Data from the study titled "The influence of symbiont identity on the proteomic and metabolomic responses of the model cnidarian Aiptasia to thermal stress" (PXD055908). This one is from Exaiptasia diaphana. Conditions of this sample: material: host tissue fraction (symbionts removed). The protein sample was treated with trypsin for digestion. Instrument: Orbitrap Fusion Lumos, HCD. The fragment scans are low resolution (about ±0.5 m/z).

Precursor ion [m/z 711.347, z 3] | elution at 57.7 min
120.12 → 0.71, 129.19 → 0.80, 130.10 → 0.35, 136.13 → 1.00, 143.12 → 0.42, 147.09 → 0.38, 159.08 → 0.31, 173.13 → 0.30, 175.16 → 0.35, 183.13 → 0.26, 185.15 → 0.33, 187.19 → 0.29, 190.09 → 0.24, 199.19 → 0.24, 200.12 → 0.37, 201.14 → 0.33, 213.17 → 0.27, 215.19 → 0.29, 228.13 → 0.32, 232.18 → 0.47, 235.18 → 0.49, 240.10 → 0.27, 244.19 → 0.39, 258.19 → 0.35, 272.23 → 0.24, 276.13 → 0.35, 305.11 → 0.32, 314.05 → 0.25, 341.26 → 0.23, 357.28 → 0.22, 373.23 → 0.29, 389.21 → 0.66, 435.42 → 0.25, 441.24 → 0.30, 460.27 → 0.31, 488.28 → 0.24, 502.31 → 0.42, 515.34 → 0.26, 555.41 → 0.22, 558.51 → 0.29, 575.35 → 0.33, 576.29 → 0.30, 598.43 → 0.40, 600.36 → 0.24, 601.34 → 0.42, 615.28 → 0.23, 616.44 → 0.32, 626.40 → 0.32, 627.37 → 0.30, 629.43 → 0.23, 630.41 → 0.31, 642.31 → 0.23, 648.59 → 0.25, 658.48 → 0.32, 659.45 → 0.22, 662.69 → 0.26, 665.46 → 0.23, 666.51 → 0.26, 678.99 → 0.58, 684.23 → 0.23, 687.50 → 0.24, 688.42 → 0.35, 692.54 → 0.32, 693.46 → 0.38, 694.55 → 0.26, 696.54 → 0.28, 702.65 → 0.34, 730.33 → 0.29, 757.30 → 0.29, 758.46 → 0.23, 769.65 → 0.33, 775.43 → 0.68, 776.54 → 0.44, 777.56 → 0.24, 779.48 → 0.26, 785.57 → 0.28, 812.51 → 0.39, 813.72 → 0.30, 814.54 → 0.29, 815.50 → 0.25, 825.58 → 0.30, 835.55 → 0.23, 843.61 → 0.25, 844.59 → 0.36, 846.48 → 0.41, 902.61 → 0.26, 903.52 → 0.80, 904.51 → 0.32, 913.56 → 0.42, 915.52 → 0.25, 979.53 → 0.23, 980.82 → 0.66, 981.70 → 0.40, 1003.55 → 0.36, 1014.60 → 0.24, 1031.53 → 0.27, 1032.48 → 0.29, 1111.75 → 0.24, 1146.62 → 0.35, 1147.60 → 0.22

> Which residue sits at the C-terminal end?
Arginine (R).

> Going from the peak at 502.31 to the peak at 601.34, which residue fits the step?
The spacing comes out at 99.03. That corresponds to valine (V), residue mass 99.07.

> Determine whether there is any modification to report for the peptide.
Yep: carbamidomethylation on C2.

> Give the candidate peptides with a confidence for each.
IC(cam)DIVQTGVDQGASLDLDGR [near certain]

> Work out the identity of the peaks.
y1	175.16
y2	232.18
y4	460.27
y5	575.35
y6	688.42
y7	775.43
y8	846.48
y9	903.52
y10	1031.53
y11	1146.62
y14²⁺	702.65
b3	389.21
b4	502.31
b5	601.34
b11²⁺	615.28
b15²⁺	779.48
b19²⁺	979.53
y2-NH3	215.19
y7 iso1	776.54
y9 iso1	904.51
y11 iso1	1147.60

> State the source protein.
methylmalonate-semialdehyde dehydrogenase (CoA acylating) (A0A913X591), residues 355 to 374.